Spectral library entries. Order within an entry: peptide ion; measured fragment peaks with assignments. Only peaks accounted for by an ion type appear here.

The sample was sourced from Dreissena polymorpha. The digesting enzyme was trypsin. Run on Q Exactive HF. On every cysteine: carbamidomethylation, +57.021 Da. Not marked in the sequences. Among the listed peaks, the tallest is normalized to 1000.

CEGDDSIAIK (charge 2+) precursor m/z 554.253
929.454 (36) = y9-H2O+
830.300 (36) = b8-H2O+
818.424 (653) = y8+
761.400 (96) = y7+
646.377 (167) = y6+
646.178 (68) = b6-H2O+
577.155 (39) = b5+
545.245 (35) = p-H2O++
531.349 (191) = y5+
462.129 (42) = b4+
444.317 (71) = y4+
387.187 (95) = DSIA internal
375.114 (79) = GDDS internal
347.104 (75) = b3+
331.234 (546) = y3+
316.151 (37) = DSI internal
298.141 (78) = DSI-H2O internal
290.079 (302) = b2+
272.161 (37) = SIA internal
272.070 (85) = b2-H2O+
262.086 (1000) = a2+
260.197 (315) = y2+
242.188 (33) = y2-H2O+
185.128 (85) = IA internal
157.134 (80) = IA-CO internal
147.113 (715) = y1+
133.043 (742) = a1+
130.086 (403) = y1-NH3+
129.102 (339) = y1-H2O+
102.055 (33) = imm(E)
86.097 (477) = imm(L/I)
84.081 (227) = imm(K-NH3)
84.045 (126) = imm(E-H2O)
Reliability: 99%

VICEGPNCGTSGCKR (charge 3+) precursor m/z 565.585
1193.520 (228) = y11+
1176.494 (30) = y11-NH3+
1136.492 (162) = y10+
1119.467 (22) = y10-NH3+
1039.439 (186) = y9+
1022.414 (65) = y9-NH3+
925.399 (330) = y8+
908.372 (22) = y8-NH3+
765.367 (521) = y7+
747.360 (22) = y7-H2O+
741.799 (216) = y13++
733.281 (68) = y13-NH3++
732.792 (55) = y13-H2O++
708.343 (150) = y6+
661.784 (99) = y12++
652.776 (152) = y12-H2O++
607.299 (263) = y5+
597.261 (437) = y11++
590.265 (19) = y5-NH3+
588.753 (80) = y11-NH3++
588.256 (64) = y11-H2O++
568.752 (278) = y10++
560.234 (84) = y10-NH3++
559.750 (26) = y10-H2O++
463.201 (59) = y8++
429.156 (20) = GPNC internal
373.189 (61) = b3+
372.137 (21) = PNC internal
347.102 (178) = CEG internal
303.213 (61) = y2+
290.081 (174) = CE internal
286.184 (21) = y2-NH3+
274.121 (28) = IC internal
272.069 (19) = CE-H2O internal
269.124 (75) = GPN internal
262.085 (217) = CE-CO internal
213.160 (175) = b2+
212.103 (105) = PN internal
185.165 (1000) = a2+
175.119 (217) = y1+
155.082 (51) = GP internal
133.043 (319) = imm(C(cam))
127.087 (77) = GP-CO internal
Reliability: 99%

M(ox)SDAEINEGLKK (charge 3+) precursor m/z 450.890
801.481 (100) = y7+
688.401 (242) = y6+
671.374 (115) = y6-NH3+
574.354 (148) = y5+
556.345 (41) = y5-H2O+
550.182 (50) = b5+
532.171 (53) = b5-H2O+
486.182 (121) = b5-CH4SO+
445.312 (198) = y4+
421.138 (123) = b4+
388.292 (33) = y3+
357.139 (55) = b4-CH4SO+
350.102 (108) = b3+
316.114 (41) = DAE internal
301.113 (60) = NEG internal
286.104 (33) = b3-CH4SO+
275.208 (135) = y2+
235.075 (109) = b2+
171.076 (43) = b2-CH4SO+
147.113 (349) = y1+
130.086 (218) = y1-NH3+
129.102 (1000) = y1-H2O+
102.056 (257) = imm(E)
101.108 (33) = imm(K)
Reliability: 99%

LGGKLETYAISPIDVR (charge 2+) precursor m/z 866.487
1376.743 (343) = y12+
1263.658 (481) = y11+
1245.639 (47) = y11-H2O+
1134.616 (461) = y10+
1033.567 (348) = y9+
933.500 (76) = b9+
915.487 (19) = b9-H2O+
870.506 (387) = y8+
862.469 (55) = b8+
857.480 (24) = p-H2O++
844.465 (26) = b8-H2O+
799.467 (220) = y7+
699.402 (60) = b7+
686.383 (321) = y6+
681.394 (20) = b7-H2O+
599.351 (179) = y5+
598.357 (163) = b6+
582.323 (19) = y5-NH3+
580.345 (44) = b6-H2O+
570.360 (19) = a6+
485.271 (45) = y4-NH3+
469.314 (228) = b5+
467.258 (19) = b9++
451.303 (182) = b5-H2O+
441.318 (62) = a5+
389.213 (20) = y3+
356.229 (207) = b4+
338.218 (57) = b4-H2O+
326.170 (16) = PID internal
274.188 (1000) = y2+
257.161 (23) = y2-NH3+
243.145 (165) = GGK internal
186.124 (292) = GK internal
185.129 (56) = AI internal
175.119 (145) = y1+
171.113 (20) = b2+
158.092 (24) = y1-NH3+
157.134 (20) = AI-CO internal
136.075 (45) = imm(Y)
Reliability: 99%

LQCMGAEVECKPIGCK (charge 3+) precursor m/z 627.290
1347.636 (252) = y12+
1219.580 (199) = y10+
1090.536 (294) = y9+
991.472 (429) = y8+
973.457 (81) = y8-H2O+
862.426 (302) = y7+
739.849 (95) = y13++
702.398 (236) = y6+
674.324 (245) = y12++
645.811 (88) = y11++
610.297 (105) = y10++
574.302 (1000) = y5+
428.198 (99) = PIGC internal
420.134 (149) = QCM internal
402.180 (142) = b3+
389.148 (160) = VEC internal
364.164 (463) = y3+
349.099 (391) = CMG internal
307.143 (146) = y2+
292.078 (168) = CM internal
290.081 (81) = EC internal
289.133 (211) = y2-H2O+
272.070 (200) = EC-H2O internal
264.083 (236) = CM-CO internal
260.108 (147) = MGA internal
242.150 (502) = b2+
225.124 (240) = b2-NH3+
218.059 (121) = GC internal
189.069 (81) = MG internal
147.113 (242) = y1+
133.043 (255) = imm(C(cam))
130.086 (129) = y1-NH3+
Reliability: 99%

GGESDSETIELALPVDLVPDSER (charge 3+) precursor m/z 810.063
1302.606 (38) = b13+
1239.653 (47) = y11+
1189.523 (101) = b12+
1171.510 (83) = b12-H2O+
1126.573 (865) = y10+
1118.479 (47) = b11+
1108.568 (27) = y10-H2O+
1100.481 (55) = b11-H2O+
1029.521 (161) = y9+
1005.398 (119) = b10+
987.390 (98) = b10-H2O+
930.453 (450) = y8+
876.356 (52) = b9+
858.349 (56) = b9-H2O+
815.427 (325) = y7+
763.275 (27) = b8+
745.262 (53) = b8-H2O+
702.341 (270) = y6+
662.229 (35) = b7+
644.211 (27) = b7-H2O+
603.273 (1000) = y5+
586.245 (97) = y5-NH3+
533.184 (14) = b6+
524.310 (67) = PVDLV internal
506.217 (53) = y4+
446.149 (17) = b5+
428.138 (27) = b5-H2O+
427.252 (34) = IELA internal
425.239 (233) = LPVD internal
391.193 (406) = y3+
374.169 (16) = y3-NH3+
344.181 (27) = ETI internal
331.124 (25) = b4+
328.185 (16) = VDL internal
314.170 (38) = ELA internal
312.155 (509) = PVD internal
302.140 (56) = y5++
300.118 (38) = PDS internal
244.093 (45) = b3+
243.133 (46) = IE internal
229.118 (35) = DL internal
217.083 (25) = ES internal
215.139 (24) = TI internal
213.088 (16) = PD internal
197.128 (116) = PV internal
175.119 (112) = y1+
169.133 (255) = PV-CO internal
Reliability: 99%